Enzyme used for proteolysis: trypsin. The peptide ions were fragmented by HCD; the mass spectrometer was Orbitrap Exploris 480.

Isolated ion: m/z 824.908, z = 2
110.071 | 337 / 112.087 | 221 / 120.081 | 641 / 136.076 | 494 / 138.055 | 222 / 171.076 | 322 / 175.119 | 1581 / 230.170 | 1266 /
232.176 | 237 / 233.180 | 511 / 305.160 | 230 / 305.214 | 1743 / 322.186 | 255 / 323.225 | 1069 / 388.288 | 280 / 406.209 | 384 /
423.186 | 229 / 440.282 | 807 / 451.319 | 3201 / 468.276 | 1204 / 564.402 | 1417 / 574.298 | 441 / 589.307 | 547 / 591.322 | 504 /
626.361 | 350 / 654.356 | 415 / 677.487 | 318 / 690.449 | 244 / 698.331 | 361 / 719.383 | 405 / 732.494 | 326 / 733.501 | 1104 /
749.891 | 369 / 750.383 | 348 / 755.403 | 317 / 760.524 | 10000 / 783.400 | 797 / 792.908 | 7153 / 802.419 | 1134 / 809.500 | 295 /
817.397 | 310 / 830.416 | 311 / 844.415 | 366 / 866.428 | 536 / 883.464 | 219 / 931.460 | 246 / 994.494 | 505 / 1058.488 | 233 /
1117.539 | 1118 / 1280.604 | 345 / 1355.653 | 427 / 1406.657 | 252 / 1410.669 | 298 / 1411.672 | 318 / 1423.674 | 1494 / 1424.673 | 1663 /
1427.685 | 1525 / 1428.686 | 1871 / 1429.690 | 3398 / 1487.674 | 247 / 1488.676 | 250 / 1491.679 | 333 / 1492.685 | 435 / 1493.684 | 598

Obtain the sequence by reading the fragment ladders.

The precursor has m/z 824.908 and charge 2+, which gives a neutral mass of 1647.801 Da.

Starting from water plus a proton (19.018), the y series reads from the C-terminus:
y1 175.119: +156.101 = R
y2 322.186: +147.067 = F
y ion 591.322: +269.136 = an unresolved gap
y ion 719.383: +128.061 = Q
MH+ - last y ion: 929.43 = an unresolved gap

Reading the b ions from the N-terminus, with a proton (1.007) as the start:
b1 468.276: +467.269 = Y with the terminal +304.21
b2 654.356: +186.080 = W
b3 783.400: +129.044 = E
b5 1058.488: +275.088 = a gap, perhaps M(+15.99) + Q

Joining the ladders at b 783.400 and y 719.383: 147.03 = M(+15.99)

These singly charged ions give only part of the sequence: (tmtpro)-YWEM(ox)Q<269.136>FR.

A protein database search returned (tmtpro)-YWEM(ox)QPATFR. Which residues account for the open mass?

PAT accounts for the 269.136 gap (calc. 269.138).
Total: 1647.804 Da calculated, 1647.801 Da from the precursor.

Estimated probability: 0.99
Fragment ions: y1 (175.119); y2 (322.186); y5 (591.322); y6 (719.383); b1 (468.276); b2 (654.356); b3 (783.400); b5 (1058.488); y2-NH3 (305.160); y3-NH3 (406.209); y5-NH3 (574.298); y7-CH4SO (802.419); y8-CH4SO (931.460); y9-CH4SO (1117.539); b5-CH4SO (994.494); a1 (440.282); a2 (626.361); a3 (755.403); parent-CH4SO^2 (792.908); immonium R-NH3 (112.087); immonium F (120.081); immonium Y (136.076); cleaved tag (305.214)